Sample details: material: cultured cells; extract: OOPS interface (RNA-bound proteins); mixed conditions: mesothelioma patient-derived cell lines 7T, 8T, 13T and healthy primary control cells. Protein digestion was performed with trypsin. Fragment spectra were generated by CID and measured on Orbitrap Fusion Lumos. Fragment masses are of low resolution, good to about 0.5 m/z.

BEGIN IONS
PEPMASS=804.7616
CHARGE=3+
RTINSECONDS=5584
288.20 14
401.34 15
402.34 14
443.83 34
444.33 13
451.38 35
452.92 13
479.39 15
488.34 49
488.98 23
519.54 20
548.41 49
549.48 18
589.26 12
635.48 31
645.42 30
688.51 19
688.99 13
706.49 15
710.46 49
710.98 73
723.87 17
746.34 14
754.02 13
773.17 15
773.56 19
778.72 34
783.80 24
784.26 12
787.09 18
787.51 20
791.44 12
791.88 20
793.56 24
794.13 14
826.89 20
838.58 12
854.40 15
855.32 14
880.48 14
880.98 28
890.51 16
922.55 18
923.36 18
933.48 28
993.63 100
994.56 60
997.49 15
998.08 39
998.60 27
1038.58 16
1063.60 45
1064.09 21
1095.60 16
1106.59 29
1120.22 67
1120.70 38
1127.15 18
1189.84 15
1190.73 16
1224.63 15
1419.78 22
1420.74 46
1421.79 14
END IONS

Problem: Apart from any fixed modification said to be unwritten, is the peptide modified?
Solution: Yes. Reportable: a TMTpro tag on the N-terminus.

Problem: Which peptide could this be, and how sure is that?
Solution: (tmtpro)-TISQTSAPVWDESASFLIR
Probability: 0.99

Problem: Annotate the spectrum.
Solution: 288.20 y2+ | 401.34 y3+ | 548.41 y4+ | 635.48 y5+ | 706.49 y6+ | 793.56 y7+ | 1419.78 y12+ | 710.46 y12++ | 993.63 b7+ | 1189.84 b9+ | 880.48 b14-H2O++ | 519.54 y9++ or b2+ | 688.51 b10++ or y6-H2O+ | 746.34 y13++ or b11++ | 922.55 y8+ or b6+ | 549.48 y4+ isotope | 994.56 b7+ isotope

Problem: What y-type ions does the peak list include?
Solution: y2, y3, y4, y5, y6, y7 and y12.

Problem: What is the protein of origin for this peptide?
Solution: Extended synaptotagmin-1 (ESYT1, Q9BSJ8), residues 836 to 854.

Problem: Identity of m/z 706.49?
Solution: m/z 706.49 represents y6+, namely the last 6 residues (ASFLIR), charge 1+.